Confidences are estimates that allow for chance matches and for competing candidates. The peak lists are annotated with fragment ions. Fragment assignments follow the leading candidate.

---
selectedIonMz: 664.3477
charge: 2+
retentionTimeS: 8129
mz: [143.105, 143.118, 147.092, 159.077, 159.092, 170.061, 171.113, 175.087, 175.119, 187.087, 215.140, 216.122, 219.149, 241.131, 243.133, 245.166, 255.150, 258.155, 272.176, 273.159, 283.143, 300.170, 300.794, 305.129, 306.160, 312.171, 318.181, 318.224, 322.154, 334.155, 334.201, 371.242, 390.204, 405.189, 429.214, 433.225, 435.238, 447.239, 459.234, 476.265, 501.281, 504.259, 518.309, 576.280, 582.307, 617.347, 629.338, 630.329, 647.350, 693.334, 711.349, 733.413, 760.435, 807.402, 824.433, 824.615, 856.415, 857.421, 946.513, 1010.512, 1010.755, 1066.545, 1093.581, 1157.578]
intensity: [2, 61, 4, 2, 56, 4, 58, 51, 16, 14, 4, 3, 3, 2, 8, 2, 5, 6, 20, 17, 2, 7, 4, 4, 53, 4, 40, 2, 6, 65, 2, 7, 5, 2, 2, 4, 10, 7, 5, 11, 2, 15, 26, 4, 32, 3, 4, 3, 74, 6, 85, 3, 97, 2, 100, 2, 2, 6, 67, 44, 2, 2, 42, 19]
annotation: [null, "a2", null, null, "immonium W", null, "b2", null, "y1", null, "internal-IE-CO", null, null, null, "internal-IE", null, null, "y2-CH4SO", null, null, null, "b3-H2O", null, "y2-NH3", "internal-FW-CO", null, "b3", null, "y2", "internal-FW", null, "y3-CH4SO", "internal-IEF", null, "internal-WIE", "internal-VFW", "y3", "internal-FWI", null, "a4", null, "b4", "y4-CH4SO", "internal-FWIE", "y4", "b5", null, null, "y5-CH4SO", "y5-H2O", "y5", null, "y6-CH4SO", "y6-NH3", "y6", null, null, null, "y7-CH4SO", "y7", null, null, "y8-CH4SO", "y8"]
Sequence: AVFWIEFIM(ox)R
Estimated probability: 0.99
Theoretical neutral mass: 1326.6795 Da | Explained intensity: 86% | Cleavages seen: 8 of 9 | Order not shown by the fragments: A1-V2

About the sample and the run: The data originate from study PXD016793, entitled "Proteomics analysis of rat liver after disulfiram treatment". The sample was taken from Rattus norvegicus. Sample details: strain: Sprague-Dawley; material: liver; treatment: none (standard diet alone); dose: 0 mg/kg body weight; medium: standard diet; time: 12 weeks. The peptides come from proteins digested with trypsin. Acquired on Q Exactive with HCD.